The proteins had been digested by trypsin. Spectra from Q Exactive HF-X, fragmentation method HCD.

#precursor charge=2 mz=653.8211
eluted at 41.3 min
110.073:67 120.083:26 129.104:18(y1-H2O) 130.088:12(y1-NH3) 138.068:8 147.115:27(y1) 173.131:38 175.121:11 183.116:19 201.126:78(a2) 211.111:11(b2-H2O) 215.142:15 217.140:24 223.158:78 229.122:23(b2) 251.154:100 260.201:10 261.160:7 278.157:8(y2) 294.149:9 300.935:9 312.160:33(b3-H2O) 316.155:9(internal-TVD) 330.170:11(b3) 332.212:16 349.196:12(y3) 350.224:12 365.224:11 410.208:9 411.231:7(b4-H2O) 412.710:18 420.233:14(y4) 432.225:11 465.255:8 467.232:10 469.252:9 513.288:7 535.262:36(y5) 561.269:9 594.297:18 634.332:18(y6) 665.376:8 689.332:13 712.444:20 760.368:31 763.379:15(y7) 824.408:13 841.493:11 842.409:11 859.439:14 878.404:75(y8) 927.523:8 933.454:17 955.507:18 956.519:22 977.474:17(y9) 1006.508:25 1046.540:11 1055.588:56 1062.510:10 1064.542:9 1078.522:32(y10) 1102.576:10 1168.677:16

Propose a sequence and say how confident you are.
EVTVDEVN[+0.9840]AAMK [99%]